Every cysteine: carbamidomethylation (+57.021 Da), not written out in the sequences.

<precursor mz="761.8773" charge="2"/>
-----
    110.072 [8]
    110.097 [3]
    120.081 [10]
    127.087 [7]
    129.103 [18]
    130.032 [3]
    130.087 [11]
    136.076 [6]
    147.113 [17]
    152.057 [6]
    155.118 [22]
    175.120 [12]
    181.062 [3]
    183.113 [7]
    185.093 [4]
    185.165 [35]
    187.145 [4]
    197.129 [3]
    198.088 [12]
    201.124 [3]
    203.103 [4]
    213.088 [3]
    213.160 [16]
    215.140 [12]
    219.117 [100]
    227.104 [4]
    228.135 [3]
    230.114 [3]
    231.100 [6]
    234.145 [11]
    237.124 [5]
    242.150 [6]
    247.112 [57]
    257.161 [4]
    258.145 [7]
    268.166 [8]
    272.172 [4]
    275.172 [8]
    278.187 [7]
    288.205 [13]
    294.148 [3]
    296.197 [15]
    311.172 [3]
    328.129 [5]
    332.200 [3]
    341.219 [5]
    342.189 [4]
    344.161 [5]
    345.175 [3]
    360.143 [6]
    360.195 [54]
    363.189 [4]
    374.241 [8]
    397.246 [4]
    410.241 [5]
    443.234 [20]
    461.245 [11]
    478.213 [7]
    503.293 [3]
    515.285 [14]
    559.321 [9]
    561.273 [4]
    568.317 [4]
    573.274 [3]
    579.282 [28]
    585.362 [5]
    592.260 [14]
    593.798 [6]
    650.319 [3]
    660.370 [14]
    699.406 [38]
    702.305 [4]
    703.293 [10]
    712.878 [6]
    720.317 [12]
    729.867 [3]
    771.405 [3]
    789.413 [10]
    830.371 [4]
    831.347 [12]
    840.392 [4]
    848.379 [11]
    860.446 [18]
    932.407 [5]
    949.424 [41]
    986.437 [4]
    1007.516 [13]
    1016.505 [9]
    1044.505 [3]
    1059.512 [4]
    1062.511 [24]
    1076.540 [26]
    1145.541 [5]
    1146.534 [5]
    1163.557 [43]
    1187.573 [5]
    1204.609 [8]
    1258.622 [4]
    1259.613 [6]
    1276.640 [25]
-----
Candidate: M(+15.99)VLTLTQQNDESK (0.99)
Monoisotopic mass: 1521.7345 Da
Error: +3.7 ppm
Explained intensity: 58%
Cleavages seen: 11 of 12
Order taken from the database: M1-V2
Peak annotations:
ion	m/z
y1	147.113
y2	234.145
y3	363.189
y4	478.213
y5	592.260
y6	720.317
y7	848.379
y8	949.424
y9	1062.511
y10	1163.557
y11	1276.640
b2	247.112
b3	360.195
b4	461.245
y1-H2O	129.103
y1-NH3	130.087
y3-H2O	345.175
y6-H2O	702.305
y6-NH3	703.293
y7-H2O	830.371
y7-NH3	831.347
y9-H2O	1044.505
y10-H2O	1145.541
y10-NH3	1146.534
y10-H2O^2+	573.274
y11-H2O	1258.622
y11-NH3	1259.613
b2-CH4SO	183.113
b3-CH4SO	296.197
b3-H2O	342.189
b4-CH4SO	397.246
b4-H2O	443.234
a2	219.117
a3	332.200
VL-CO internal	185.165
LT-CO internal	187.145
LT-H2O internal	197.129
VL internal	213.160
LT internal	215.140
TQ internal	230.114

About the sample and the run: Biological source: Homo sapiens. The study maps proteins released by human myeloid cells undergoing TNF-induced apoptosis or necroptosis using label-free proteomics in time-course experiments. These runs are total proteomes of cells treated with vehicle, a caspase inhibitor, or TNF plus a SMAC mimetic for 1 to 7 hours. Experimental condition: time: 1 h; method: label-free. The proteins were cleaved with trypsin. The technique used to fragment the peptides was HCD.